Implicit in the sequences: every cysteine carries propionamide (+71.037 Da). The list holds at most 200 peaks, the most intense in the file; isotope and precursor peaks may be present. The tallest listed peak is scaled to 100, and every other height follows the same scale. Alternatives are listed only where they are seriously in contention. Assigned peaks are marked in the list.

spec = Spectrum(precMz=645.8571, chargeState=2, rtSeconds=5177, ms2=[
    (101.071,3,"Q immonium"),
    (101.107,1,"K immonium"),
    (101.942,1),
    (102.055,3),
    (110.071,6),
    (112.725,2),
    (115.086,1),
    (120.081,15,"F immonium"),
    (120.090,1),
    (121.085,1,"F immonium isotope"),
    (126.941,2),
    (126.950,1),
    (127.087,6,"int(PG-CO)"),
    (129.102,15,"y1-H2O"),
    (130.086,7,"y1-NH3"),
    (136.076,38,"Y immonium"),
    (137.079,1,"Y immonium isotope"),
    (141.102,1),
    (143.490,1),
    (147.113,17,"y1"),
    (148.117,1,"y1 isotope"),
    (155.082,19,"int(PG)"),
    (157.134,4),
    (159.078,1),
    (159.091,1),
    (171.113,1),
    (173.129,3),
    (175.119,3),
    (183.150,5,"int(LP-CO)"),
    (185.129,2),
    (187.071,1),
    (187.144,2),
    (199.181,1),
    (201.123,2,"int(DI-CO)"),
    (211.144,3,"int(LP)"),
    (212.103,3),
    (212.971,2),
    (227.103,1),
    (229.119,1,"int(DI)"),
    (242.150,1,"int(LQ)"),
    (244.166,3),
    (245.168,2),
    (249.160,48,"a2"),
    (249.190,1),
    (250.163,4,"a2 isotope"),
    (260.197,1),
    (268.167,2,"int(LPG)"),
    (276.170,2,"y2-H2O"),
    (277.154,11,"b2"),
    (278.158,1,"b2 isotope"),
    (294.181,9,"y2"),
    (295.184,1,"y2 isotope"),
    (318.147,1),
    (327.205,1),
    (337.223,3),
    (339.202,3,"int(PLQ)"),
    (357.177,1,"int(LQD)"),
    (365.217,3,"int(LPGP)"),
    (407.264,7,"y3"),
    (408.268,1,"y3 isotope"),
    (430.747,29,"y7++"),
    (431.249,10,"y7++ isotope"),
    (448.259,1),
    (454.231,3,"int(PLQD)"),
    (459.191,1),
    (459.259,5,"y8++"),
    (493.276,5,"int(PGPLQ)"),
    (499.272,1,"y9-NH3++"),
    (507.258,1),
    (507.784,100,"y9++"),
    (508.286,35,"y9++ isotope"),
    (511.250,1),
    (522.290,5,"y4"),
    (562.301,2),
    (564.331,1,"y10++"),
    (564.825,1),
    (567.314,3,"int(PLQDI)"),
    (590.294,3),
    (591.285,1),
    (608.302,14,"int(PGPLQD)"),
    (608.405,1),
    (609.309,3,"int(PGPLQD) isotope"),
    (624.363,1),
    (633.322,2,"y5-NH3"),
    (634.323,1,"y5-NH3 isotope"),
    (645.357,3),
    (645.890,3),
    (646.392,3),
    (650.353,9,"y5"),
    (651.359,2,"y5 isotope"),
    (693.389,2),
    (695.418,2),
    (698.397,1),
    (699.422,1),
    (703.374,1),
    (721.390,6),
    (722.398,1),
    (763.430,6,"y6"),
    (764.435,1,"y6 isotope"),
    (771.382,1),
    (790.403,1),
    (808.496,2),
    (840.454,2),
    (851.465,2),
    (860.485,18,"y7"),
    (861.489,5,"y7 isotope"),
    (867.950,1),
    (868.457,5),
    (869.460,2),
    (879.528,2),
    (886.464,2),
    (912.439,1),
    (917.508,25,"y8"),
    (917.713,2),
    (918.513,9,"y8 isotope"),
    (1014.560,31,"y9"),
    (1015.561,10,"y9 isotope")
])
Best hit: YLPGPLQDIFK (near certain)
Calculated mass: 1289.7020 Da
Intensity explained: 83%
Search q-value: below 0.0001
Measured neutral mass: 1289.700 Da
Order not shown by the fragments: none

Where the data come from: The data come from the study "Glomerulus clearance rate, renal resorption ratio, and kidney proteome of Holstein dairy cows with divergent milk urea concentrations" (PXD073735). The origin of the sample is Bos taurus. Recorded for this sample: strain: German Holstein; material: kidney cortex and medulla; medium: total mixed ration, 15% crude protein. Digest: trypsin. The measurements were made on Q Exactive HF.